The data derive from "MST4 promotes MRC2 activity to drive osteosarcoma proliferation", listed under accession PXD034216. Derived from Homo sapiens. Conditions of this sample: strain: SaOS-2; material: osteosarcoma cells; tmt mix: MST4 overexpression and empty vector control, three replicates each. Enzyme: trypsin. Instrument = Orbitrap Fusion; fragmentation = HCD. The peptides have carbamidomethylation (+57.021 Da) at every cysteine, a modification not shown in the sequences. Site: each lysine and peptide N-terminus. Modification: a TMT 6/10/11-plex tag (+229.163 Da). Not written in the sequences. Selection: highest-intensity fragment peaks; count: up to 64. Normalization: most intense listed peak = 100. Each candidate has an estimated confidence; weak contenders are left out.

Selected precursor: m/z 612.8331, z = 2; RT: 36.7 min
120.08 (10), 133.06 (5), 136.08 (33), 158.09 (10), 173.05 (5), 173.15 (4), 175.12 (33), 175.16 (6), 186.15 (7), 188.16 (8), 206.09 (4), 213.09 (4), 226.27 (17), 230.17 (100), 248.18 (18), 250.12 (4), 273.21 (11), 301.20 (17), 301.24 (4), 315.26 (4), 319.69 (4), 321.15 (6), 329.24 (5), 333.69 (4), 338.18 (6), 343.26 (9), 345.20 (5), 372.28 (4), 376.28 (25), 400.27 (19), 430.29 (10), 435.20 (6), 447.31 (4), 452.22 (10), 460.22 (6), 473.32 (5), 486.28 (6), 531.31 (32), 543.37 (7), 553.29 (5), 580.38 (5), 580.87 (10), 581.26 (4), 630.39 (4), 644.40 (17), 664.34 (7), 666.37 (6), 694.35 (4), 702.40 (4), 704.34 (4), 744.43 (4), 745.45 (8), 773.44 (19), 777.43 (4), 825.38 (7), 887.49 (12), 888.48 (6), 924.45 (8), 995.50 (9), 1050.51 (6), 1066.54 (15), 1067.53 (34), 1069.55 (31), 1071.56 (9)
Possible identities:
#1 AVMLENYR (near certain, 99%)
Formula: C51[13C]4H90N13[15N]O15S
Calculated monoisotopic mass: 1223.6535 Da
Share of listed intensity explained: 51%
Bond coverage: 7 of 7
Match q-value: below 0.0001
Protein: Zinc finger protein 816 (ZNF816, Q0VGE8)
Species: Homo sapiens
Order not shown by the fragments: none
Peaks accounted for: 175.12 = y1, 338.18 = y2, 452.22 = y3, 581.26 = y4, 694.35 = y5, 825.38 = y6, 924.45 = y7, 301.20 = b1, 400.27 = b2, 531.31 = b3, 644.40 = b4, 773.44 = b5, 887.49 = b6, 158.09 = y1-NH3, 321.15 = y2-NH3, 435.20 = y3-NH3, 273.21 = a1, 372.28 = a2, 745.45 = a5, 136.08 = imm. Y, 230.17 = tag ion